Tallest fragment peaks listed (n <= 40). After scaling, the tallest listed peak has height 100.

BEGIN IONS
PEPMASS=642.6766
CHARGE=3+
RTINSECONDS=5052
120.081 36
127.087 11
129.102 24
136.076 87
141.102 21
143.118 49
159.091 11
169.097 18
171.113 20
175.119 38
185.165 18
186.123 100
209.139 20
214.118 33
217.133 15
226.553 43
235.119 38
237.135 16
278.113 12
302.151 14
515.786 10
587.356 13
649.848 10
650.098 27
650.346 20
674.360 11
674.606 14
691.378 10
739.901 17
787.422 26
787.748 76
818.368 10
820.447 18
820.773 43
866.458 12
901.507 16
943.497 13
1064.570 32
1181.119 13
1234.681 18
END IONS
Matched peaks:
175.119 → y1
901.507 → y7
1064.570 → y8
1234.681 → y10
691.378 → y11++
739.901 → y12++
171.113 → b2
143.118 → a2
302.151 → internal PFG
120.081 → immonium F
136.076 → immonium Y
Best candidate: GIYNPFGIYLENEKIR
Chance of being right: 0.90
PTMs: none
Matched intensity: 33%
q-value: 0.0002
Protein: Alpha-1,4 glucan phosphorylase (Ferpe_1806, H9UEB6)
Residues: 713-728
Taxon: Fervidobacterium pennivorans
Precursor neutral mass: 1925.008 Da

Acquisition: organism=Fervidobacterium pennivorans DSM 9078. Cleaved with trypsin. Analysis was carried out on Orbitrap Exploris 480.